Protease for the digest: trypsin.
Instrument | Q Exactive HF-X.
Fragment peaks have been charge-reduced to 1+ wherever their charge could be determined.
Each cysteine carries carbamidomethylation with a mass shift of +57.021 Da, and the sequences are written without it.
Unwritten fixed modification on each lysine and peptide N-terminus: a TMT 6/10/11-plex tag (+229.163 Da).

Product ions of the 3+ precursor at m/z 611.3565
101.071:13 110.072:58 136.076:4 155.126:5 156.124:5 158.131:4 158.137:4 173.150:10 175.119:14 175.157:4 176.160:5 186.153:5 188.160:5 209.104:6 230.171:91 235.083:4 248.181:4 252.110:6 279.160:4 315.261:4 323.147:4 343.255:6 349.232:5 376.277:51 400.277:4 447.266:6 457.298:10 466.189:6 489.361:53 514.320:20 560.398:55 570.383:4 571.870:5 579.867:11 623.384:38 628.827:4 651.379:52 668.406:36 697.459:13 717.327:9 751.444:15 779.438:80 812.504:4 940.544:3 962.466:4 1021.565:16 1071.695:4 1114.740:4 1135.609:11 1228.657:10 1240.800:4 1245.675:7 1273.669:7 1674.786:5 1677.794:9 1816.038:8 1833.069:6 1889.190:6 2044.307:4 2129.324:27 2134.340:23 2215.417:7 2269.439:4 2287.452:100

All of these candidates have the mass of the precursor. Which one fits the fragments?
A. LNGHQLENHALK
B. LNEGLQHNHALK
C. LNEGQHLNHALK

Best fit: A
How many b and y ions does each candidate match? 13 for A, 9 for B and 9 for C.

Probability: 99%
Fragment matches:
- 376.277: y1
- 489.361: y2
- 560.398: y3
- 697.459: y4
- 349.232: y4²⁺
- 940.544: y6
- 343.255: b1
- 457.298: b2
- 514.320: b3
- 651.379: b4
- 779.438: b5
- 1021.565: b7
- 1135.609: b8
- 315.261: a1
- 623.384: a4
- 751.444: a5
- 209.104: int. HA
- 252.110: int. NH
- 323.147: int. GHQ
- 101.071: immonium Q
- 110.072: immonium H
- 230.171: cleaved tag